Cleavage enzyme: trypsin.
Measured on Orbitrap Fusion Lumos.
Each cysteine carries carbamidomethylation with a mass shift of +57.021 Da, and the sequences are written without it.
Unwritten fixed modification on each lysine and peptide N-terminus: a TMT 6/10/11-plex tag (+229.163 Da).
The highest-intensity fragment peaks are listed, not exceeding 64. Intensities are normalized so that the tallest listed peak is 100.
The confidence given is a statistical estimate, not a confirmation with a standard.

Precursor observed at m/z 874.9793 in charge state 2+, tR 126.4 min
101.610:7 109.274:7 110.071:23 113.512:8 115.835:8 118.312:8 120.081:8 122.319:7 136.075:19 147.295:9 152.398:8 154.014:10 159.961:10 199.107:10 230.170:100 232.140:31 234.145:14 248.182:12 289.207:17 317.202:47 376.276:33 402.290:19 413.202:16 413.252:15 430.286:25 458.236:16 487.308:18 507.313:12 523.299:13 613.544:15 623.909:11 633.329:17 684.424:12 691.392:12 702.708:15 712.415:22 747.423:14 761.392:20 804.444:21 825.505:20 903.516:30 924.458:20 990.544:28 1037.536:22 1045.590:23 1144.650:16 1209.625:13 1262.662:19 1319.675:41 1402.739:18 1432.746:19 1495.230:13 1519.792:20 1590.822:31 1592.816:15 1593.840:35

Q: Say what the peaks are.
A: 120.081 = imm F; 136.075 = imm Y; 230.170 = tag ion; 232.140 = y2; 289.207 = a1; 317.202 = b1; 402.290 = a2; 430.286 = b2; 458.236 = y4; 487.308 = b3; 684.424 = a5; 712.415 = b5; 761.392 = y7; 825.505 = b6; 924.458 = y8; 1037.536 = y9; 1045.590 = b8; 1144.650 = b9; 1262.662 = y11; 1319.675 = y12; 1432.746 = y13

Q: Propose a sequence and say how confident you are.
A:
#1 SLGPQLYGVFPEGR (prob. 99%)

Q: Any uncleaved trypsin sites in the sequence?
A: No missed sites.

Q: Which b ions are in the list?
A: b1, b2, b3, b5, b6, b8 and b9.

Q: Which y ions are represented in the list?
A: y2, y4, y7, y8, y9, y11, y12 and y13.